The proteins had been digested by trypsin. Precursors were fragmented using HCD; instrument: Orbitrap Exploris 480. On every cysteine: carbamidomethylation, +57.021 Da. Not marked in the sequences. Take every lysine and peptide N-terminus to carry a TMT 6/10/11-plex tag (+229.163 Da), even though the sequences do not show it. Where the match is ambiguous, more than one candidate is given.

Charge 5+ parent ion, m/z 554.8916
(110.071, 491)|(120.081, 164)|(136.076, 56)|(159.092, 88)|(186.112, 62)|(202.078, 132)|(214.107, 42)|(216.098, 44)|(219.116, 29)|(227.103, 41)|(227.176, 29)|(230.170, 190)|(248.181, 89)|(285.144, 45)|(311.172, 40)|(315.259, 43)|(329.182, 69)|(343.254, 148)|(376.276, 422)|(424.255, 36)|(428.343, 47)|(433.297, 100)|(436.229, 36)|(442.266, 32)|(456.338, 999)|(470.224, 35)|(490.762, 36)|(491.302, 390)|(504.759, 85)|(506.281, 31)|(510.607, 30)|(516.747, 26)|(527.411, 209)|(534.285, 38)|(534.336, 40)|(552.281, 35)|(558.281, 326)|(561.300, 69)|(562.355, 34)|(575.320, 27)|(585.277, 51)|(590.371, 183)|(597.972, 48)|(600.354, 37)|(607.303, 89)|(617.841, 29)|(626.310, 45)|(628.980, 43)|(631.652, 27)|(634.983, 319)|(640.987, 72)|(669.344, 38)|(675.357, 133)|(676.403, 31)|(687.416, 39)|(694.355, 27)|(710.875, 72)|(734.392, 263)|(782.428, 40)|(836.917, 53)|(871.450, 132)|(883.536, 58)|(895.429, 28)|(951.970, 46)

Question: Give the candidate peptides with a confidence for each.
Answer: EFIDHHLLDAHDFTLM[+15.9949]VDK
Posterior probability: 99%

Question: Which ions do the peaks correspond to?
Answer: y1 at 376.276; y2 at 491.302; y3 at 590.371; b2 at 506.281; b4 at 734.392; b5 at 871.450; b5++ at 436.229; b6++ at 504.759; b7++ at 561.300; b8++ at 617.841; b9++ at 675.357; b10++ at 710.875; b12++ at 836.917; b12+++ at 558.281; b13+++ at 607.303; b14+++ at 640.987; b14-H2O++ at 951.970; internal-LL at 227.176; immonium H at 110.071; immonium F at 120.081; tag ion at 230.170

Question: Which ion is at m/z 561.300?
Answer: The peak at m/z 561.300 belongs to b7++, i.e. the first 7 residues (EFIDHHL), charge 2+.

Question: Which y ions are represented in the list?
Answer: y1, y2 and y3.